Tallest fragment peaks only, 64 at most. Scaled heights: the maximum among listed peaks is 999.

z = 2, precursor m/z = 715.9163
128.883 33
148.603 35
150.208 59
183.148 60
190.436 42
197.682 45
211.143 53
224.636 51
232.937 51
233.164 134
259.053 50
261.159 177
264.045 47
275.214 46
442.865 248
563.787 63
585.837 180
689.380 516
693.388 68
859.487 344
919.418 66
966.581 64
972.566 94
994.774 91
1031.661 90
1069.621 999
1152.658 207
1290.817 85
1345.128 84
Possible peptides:
#1 LFTPIGLPSLTGSK, probability 90%
Molecular formula: C67H111N15O19 | Error: -0.0 ppm | Intensity explained: 68% | Cleavages seen: 5 of 13 | Neutral mass: 1429.818 Da
Ion assignments:
183.148,internal-PI-CO
211.143,internal-PI
233.164,a2
261.159,b2
585.837,y12++
689.380,y7
859.487,y9
972.566,y10
1069.621,y11
1152.658,y12-H2O

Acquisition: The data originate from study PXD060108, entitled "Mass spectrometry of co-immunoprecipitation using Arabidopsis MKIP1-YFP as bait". The sample under study is from Arabidopsis thaliana. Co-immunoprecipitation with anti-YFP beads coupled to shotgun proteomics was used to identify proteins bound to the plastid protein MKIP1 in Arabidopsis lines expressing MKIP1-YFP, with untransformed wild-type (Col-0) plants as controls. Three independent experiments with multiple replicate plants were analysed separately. Recorded for this sample: strain: Col-0; extract: anti-YFP co-immunoprecipitate. enzyme=trypsin. The measurements were made on Q Exactive. Fragment peaks have been charge-reduced to 1+ wherever their charge could be determined.